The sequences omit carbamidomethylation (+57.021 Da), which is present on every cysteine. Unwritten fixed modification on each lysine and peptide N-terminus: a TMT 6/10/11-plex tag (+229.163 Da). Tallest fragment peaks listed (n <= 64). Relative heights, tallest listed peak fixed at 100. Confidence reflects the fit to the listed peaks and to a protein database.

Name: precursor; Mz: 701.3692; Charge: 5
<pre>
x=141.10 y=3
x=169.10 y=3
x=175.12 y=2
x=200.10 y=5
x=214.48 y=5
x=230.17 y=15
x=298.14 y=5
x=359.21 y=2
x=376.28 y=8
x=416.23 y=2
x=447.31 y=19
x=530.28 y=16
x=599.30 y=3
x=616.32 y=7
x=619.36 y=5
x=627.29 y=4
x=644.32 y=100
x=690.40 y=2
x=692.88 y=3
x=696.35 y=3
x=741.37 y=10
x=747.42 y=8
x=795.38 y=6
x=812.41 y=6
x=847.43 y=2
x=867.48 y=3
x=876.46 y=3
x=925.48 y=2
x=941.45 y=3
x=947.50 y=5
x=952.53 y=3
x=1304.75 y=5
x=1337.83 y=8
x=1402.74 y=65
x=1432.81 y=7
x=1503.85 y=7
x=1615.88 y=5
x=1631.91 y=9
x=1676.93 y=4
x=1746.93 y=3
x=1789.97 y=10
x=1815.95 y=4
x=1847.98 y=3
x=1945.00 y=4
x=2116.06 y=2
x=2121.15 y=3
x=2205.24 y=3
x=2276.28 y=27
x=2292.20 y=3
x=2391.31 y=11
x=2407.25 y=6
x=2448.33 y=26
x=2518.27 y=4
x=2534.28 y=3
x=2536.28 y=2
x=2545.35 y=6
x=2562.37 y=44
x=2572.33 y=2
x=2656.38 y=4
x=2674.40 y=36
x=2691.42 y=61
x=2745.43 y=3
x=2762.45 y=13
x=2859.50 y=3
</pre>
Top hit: EGNNPAENGDAKTDQAQKAEGAGDAK (prob. 99%)
Formula: C134[13C]16H244N38[15N]4O53
Bonds covered: 24 of 25
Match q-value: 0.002
Source protein: Non-histone chromosomal protein HMG-17 (HMGN2, P05204)
Protein positions: 65-90
Species: Homo sapiens
Precursor neutral mass: 3501.810 Da
Interpreted peaks: 141.10 is internal PA-CO; 169.10 is internal PA; 200.10 is internal QA; 230.17 is whole tag; 298.14 is internal PAE; 359.21 is b1; 376.28 is y1; 416.23 is b2; 447.31 is y2; 530.28 is b3; 616.32 is a4; 619.36 is y4; 627.29 is b4-NH3; 644.32 is b4; 690.40 is y5; 741.37 is b5; 747.42 is y6; 795.38 is b6-NH3; 812.41 is b6; 876.46 is y7; 941.45 is b7; 947.50 is y8; 1304.75 is y9; 1432.81 is y10; 1503.85 is y11; 1631.91 is y12; 1746.93 is y13; 1847.98 is y14; 2205.24 is y15; 2276.28 is y16; 2391.31 is y17; 2448.33 is y18; 2545.35 is y19-NH3; 2562.37 is y19; 2674.40 is y20-NH3; 2691.42 is y20; 2745.43 is y21-NH3; 2762.45 is y21; 2859.50 is y22

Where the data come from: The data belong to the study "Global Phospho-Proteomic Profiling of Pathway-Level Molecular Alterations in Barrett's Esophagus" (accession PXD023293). The origin of the sample is Homo sapiens. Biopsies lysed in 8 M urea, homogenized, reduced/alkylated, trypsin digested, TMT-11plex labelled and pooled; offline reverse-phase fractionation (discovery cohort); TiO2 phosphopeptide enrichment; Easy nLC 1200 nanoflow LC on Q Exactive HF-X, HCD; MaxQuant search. Recorded for this sample: material: esophageal biopsy; multiplexed: Barrett's esophagus, paired adjacent normal and non-Barrett's control biopsies. The proteins were cleaved with trypsin. The instrument used was Q Exactive HF-X. Multiply charged fragments may be listed at their singly charged m/z, since the data were charge-deconvoluted.